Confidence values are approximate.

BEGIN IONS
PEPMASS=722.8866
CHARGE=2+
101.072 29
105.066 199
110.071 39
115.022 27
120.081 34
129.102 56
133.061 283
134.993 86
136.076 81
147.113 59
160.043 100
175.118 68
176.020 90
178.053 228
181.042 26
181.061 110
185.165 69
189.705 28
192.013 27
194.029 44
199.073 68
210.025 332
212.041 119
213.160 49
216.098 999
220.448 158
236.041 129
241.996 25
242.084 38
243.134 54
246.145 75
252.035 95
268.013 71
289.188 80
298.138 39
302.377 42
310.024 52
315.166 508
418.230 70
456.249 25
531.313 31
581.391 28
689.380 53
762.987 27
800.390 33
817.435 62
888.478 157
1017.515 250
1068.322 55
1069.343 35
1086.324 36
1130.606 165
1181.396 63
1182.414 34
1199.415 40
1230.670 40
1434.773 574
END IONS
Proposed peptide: SQVIEAQSAIEAAK
Confidence: secure, 99%
Modified residues: none | Theoretical neutral mass: 1443.7569 Da | Error: +1.2 ppm | Explained intensity: 41% | Bond coverage: 10 of 13 | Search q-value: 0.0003 | Neutral mass: 1443.759 Da | Order taken from the database: S1-Q2, S8-A9
Assigned peaks: 101.07: imm Q; 129.10: y1-H2O; 147.11: y1; 199.07: b2-NH3; 216.10: b2; 289.19: y3; 298.14: b3-NH3; 315.17: b3; 418.23: y4; 531.31: y5; 689.38: y7; 817.44: y8; 888.48: y9; 1017.52: y10; 1130.61: y11

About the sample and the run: Cleaved with trypsin. Acquisition instrument: Orbitrap Fusion. Charge deconvolution was applied to those fragments whose charge was readable.